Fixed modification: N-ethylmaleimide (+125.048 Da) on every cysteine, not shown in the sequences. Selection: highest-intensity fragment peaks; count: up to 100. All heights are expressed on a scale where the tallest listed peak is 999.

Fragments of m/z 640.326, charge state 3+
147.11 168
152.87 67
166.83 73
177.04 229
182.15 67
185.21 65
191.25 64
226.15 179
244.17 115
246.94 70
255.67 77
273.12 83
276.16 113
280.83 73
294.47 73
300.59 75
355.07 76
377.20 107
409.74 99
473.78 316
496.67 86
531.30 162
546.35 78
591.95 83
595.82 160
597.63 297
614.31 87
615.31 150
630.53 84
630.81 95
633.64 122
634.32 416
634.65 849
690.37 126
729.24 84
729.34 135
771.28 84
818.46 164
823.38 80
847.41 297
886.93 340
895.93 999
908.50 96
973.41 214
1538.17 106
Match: KPSSDVDEDKKEAITEK (99%)
Modifications: none
Formula: C80H135N21O33
Theoretical neutral mass: 1917.9531 Da
Intensity explained: 71%
Bond coverage: 11 of 16
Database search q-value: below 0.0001
Residues the ladder does not order: S3-V6, E12-I14
Ion assignments: 147.11 [y1], 226.15 [b2], 276.16 [y2], 377.20 [y3], 409.74 [y7^2+], 473.78 [y8^2+], 531.30 [y9^2+], 595.82 [y10^2+], 597.63 [y16^3+], 614.31 [b6], 615.31 [b11^2+], 634.32 [precursor-H2O^3+], 634.65 [precursor-NH3^3+], 690.37 [y6], 729.34 [b7], 818.46 [y7], 847.41 [y15^2+], 886.93 [b16^2+], 895.93 [y16^2+], 973.41 [b9]

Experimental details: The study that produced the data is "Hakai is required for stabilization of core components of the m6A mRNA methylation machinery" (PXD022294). Organism: Drosophila melanogaster. Enzyme used for proteolysis: trypsin. Instrument used: Q Exactive Plus. Fragmentation used: HCD.